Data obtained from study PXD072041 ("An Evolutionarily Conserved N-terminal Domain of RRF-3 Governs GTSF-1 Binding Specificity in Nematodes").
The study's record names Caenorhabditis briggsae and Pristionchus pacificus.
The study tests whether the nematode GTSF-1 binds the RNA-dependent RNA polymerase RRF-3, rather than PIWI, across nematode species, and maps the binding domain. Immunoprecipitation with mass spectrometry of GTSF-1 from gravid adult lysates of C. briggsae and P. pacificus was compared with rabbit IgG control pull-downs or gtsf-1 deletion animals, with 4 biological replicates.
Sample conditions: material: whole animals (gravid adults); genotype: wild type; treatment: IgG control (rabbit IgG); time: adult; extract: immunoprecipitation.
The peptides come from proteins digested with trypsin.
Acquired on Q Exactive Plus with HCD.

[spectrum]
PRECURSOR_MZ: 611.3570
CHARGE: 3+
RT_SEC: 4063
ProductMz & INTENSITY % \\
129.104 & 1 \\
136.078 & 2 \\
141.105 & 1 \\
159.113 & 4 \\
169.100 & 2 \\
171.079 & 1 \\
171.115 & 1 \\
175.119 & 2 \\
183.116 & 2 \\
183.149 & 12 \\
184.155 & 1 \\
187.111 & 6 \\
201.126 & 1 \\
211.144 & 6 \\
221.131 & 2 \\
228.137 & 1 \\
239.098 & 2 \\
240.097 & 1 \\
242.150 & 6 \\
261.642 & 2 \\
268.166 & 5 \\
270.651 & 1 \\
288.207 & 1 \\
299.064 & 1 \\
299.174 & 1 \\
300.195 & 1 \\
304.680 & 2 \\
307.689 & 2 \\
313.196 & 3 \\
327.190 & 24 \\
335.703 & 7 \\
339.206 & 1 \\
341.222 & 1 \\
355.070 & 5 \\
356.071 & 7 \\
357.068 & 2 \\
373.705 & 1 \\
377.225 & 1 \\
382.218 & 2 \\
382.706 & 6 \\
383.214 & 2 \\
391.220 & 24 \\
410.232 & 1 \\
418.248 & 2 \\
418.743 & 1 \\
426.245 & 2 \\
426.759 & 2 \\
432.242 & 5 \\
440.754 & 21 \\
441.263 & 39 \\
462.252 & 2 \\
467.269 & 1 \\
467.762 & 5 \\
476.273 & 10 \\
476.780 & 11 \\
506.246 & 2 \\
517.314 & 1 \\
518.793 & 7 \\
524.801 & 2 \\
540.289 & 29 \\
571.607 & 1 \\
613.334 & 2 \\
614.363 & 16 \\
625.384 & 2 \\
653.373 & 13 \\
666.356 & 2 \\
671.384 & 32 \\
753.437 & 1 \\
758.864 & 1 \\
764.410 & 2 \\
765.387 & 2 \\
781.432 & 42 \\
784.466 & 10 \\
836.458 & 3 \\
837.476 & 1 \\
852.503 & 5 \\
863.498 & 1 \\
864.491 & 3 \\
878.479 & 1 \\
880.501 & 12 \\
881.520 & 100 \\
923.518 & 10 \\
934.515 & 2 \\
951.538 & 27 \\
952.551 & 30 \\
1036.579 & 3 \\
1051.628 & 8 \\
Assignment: RAPTNLQVAPLGPTQIR
Match confidence: confident
Alternatives: -
Monoisotopic mass: 1831.0428 Da
Precursor error: +3.5 ppm
Explained intensity: 83%
Bond coverage: 12 of 16
Taxon: Pristionchus pacificus
Measured neutral mass: 1831.049 Da
Order not fixed by the main ion series: R1-T4, T14-Q15
Peak annotations: internal VA at 171.115, y1 at 175.119, internal PL-CO at 183.149, internal PL at 211.144, internal LQ at 242.150, b5-H2O++ at 261.642, internal VAP at 268.166, b5++ at 270.651, y2 at 288.207, y5-NH3++ at 299.174, b6++ at 327.190, internal APLG at 339.206, internal LQV at 341.222, b7-H2O++ at 382.218, b7-NH3++ at 382.706, b7++ at 391.220, b4 at 426.245, b8-NH3++ at 432.242, b8++ at 440.754, y8++ at 441.263, b9-H2O++ at 467.269, b9-NH3++ at 467.762, b9++ at 476.273, y9++ at 476.780, y4 at 517.314, b10++ at 524.801, b5 at 540.289, y5 at 614.363, b6 at 653.373, y6 at 671.384, a7 at 753.437, b7-NH3 at 764.410, b7 at 781.432, y7 at 784.466, a8 at 852.503, y8-NH3 at 864.491, b8 at 880.501, y8 at 881.520, b9-NH3 at 934.515, b9 at 951.538, y9 at 952.551, y10 at 1051.628